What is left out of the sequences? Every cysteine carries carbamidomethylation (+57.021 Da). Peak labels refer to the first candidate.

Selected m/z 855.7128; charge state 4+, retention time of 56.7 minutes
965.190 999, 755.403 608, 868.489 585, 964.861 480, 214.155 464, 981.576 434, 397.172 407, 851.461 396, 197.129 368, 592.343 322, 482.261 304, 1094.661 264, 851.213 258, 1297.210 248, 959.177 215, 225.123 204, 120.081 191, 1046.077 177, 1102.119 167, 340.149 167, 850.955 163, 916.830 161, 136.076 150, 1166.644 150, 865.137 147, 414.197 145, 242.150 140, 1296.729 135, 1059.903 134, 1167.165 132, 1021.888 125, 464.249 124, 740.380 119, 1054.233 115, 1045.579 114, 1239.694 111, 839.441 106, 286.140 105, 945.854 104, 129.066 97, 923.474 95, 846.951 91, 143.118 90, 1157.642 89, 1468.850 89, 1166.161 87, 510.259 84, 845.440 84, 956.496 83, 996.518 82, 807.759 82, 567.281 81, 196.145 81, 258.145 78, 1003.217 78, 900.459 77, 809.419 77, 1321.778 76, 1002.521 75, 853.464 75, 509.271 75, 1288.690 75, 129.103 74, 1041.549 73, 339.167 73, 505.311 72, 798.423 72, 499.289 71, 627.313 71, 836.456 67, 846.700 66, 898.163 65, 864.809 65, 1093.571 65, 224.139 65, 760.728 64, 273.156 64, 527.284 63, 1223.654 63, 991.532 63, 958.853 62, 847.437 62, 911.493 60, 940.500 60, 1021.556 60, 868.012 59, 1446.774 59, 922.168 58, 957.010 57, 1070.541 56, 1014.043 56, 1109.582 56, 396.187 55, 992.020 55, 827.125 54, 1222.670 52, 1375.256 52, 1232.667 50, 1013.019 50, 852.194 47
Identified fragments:
mz,ion
505.311,y4+
592.343,y5+ +S
755.403,y6+ +Y
868.489,y7+ +L
981.576,y8+ +I
1094.661,y9+ +L
1321.778,y11+ +NI
1468.850,y12+ +F
1045.579,y17++
1102.119,y18++ +L
1166.161,y19++ +Q
1239.694,y20++ +F
1296.729,y21++ +N
864.809,y21+++
916.830,y23+++ +GV
945.854,y24+++ +S
1446.774,y25++ +G
964.861,y25+++
1021.556,y27+++ +GI
1059.903,y28+++ +D
242.150,b2+ +QI
414.197,b4+ +DG
527.284,b5+ +I
129.103,y1-H2O+
851.461,y7-NH3+
1157.642,y19-NH3++
224.139,b2-H2O+
225.123,b2-NH3+
339.167,b3-H2O+
340.149,b3-NH3+
396.187,b4-H2O+
397.172,b4-NH3+
509.271,b5-H2O+
510.259,b5-NH3+
567.281,b6-NH3+
809.419,b9-H2O+
923.474,b10-H2O+
1070.541,b11-H2O+
214.155,a2+
499.289,a5+
850.955,precursor-H2O++++
851.213,precursor-NH3++++
258.145,internal IGS
286.140,internal IDG
120.081,imm. F
136.076,imm. Y
865.137,y21+++ isotope
965.190,y25+++ isotope
1021.888,y27+++ isotope
1046.077,y17++ isotope
Peptide candidates:
* QIDGIGSGVNFQLNNQHKFNILILYSTTRK isolated at M+1 0.85
Elemental formula: C153H244N44O45
Calculated mass: 3417.8157 Da
Share of listed intensity explained: 67%
Precursor neutral mass: 3418.822 Da (M+1 peak)
Residues whose order the peaks leave open: Q1-I2, G8-V9, N14-K18, N20-I21, T27-K30

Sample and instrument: Sampled organism(s): Homo sapiens. The protease here was trypsin. Precursors were fragmented using HCD.